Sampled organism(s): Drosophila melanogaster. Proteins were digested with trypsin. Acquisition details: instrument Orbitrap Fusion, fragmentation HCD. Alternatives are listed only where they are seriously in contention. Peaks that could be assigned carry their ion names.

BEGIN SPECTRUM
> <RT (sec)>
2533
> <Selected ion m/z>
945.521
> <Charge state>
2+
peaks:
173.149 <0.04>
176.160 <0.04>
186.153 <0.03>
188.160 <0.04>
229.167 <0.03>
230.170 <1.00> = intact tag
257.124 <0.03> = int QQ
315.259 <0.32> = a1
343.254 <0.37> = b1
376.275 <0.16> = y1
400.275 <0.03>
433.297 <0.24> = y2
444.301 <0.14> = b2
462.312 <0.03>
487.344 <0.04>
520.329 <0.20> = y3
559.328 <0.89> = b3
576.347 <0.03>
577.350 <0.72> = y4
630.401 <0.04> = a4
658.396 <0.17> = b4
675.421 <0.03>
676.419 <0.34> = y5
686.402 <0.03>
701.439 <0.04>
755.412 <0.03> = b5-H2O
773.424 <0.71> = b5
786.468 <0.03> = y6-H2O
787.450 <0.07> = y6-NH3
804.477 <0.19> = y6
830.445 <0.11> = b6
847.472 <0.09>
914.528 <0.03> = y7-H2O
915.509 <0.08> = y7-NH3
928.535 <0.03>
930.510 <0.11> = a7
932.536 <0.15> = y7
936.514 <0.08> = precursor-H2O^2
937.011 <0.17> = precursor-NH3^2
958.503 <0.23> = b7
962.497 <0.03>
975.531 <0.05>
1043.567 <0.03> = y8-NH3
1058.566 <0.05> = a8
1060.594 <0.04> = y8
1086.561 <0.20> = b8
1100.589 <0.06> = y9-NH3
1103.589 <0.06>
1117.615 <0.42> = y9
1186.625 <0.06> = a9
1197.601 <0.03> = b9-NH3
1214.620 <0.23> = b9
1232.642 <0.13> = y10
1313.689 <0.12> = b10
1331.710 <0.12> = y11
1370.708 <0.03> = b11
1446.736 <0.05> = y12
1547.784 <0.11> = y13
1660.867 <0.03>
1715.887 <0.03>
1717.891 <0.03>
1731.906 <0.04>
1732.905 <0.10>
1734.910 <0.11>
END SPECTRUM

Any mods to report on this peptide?
Yes; a TMT 6/10/11-plex tag on the N-terminus and a TMT 6/10/11-plex tag on K14.

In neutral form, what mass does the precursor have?
Multiplying (m/z − 1.00728) by 2 gives a neutral mass of 1889.027 Da.

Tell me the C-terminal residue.
Lysine (K).

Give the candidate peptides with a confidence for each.
- (+229.16)-ITDVDGQQQVGSGK(+229.16)	near certain, 99%

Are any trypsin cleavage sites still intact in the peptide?
Count: 0.

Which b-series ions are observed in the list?
b1, b2, b3, b4, b5, b6, b7, b8, b9, b10 and b11.